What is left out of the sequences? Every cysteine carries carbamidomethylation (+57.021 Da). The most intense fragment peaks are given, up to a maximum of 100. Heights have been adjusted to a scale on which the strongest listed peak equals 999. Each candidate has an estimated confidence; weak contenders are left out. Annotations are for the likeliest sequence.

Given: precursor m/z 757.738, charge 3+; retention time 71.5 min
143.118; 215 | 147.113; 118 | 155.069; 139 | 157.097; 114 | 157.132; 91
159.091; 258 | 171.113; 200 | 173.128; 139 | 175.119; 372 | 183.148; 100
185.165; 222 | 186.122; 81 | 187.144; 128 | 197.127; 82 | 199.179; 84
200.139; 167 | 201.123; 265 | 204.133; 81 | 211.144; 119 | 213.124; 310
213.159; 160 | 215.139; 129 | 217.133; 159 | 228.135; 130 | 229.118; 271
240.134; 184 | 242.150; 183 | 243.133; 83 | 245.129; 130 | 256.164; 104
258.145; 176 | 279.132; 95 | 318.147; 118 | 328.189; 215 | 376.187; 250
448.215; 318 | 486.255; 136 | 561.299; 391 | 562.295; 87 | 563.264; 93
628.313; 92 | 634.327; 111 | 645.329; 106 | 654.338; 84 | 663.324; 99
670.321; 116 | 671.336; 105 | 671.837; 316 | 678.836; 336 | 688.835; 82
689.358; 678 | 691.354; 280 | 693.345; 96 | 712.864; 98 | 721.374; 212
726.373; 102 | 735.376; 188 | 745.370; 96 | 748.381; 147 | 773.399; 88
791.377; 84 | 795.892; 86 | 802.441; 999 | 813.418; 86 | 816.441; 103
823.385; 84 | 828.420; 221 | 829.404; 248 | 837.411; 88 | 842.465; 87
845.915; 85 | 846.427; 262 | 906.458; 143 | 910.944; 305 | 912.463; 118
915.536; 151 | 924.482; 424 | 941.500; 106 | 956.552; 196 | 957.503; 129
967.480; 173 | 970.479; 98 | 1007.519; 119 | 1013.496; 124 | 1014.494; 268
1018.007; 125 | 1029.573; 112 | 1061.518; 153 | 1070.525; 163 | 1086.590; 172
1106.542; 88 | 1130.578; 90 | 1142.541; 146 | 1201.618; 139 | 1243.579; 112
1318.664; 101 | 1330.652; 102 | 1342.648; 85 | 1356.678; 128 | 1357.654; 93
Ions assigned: 175.119 is y1, 240.134 is b2-H2O, 258.145 is b2, 328.189 is int. VEV, 448.215 is y4, 486.255 is b4, 561.299 is y5, 670.321 is b12-NH3 2+, 678.836 is b12 2+, 689.358 is y6, 726.373 is b13-H2O 2+, 735.376 is b13 2+, 802.441 is y7, 842.465 is b7, 1007.519 is y18 2+, 1029.573 is y9, 1086.590 is y10, 1201.618 is y11, 1330.652 is y12
ID: KEEVKVEVEDGNILQISGER, 0.99
Modified residues: none
Molecular formula: C96H163N27O36
Order not shown by the fragments: K1-E2, E3-V4, K5-E7, S17-E19

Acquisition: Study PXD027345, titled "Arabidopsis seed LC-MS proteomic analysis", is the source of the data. Species of origin: Arabidopsis thaliana. Conditions of this sample: strain: Columbia-0; material: germinating seeds; genotype: wild type; extract: total protein, chloroform/methanol precipitation, tryptic digest. The proteins underwent trypsin digestion. Recorded with HCD fragmentation (instrument: Q Exactive HF).